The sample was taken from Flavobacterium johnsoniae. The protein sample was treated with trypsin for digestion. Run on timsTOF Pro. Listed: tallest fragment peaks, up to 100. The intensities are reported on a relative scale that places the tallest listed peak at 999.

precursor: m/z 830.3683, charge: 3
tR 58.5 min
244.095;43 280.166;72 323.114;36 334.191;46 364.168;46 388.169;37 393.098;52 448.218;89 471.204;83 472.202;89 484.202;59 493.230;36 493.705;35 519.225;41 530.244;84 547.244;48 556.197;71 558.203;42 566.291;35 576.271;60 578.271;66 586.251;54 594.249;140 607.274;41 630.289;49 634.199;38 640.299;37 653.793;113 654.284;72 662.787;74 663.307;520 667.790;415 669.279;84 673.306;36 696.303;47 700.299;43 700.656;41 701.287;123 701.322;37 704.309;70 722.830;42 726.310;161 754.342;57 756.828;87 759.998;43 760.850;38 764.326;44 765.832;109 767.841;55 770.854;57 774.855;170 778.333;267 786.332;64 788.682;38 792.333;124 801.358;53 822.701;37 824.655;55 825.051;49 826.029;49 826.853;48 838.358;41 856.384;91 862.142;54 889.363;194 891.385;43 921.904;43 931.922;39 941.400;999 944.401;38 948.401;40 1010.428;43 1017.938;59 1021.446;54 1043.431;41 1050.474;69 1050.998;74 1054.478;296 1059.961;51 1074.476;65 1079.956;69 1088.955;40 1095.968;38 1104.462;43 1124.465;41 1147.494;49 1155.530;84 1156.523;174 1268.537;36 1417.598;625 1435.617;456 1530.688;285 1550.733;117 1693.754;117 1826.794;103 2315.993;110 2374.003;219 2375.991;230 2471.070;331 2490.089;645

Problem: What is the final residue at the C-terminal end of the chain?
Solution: Residue: arginine (R).

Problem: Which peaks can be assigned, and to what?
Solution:
448.218	y4
576.271	y5 +Q
663.307	y6 +S
778.333	y7 +D
941.400	y8 +Y
471.204	y8^2
1054.478	y9 +I
1155.530	y10 +T
578.271	y10^2
801.358	y21^3
556.197	b5
669.279	b6 +L
726.310	b7 +G
889.363	b8 +Y
493.705	b9^2 +P
594.249	b11^2 +SN
667.790	b12^2 +F
1435.617	b13 +T
774.855	b14^2 +I
856.384	b15^2 +Y
1826.794	b16 +D
1021.446	b18^2 +SQ
519.225	y9-17^2
700.299	y12-17^2
1417.598	b13-18
1530.688	b14-18
765.832	b14-18^2
1693.754	b15-18
948.401	b17-18^2
244.095	int. QD
493.230	int. TIYD

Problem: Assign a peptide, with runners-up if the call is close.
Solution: SESDHLGYPSNFTIYDSQDSAR, 0.99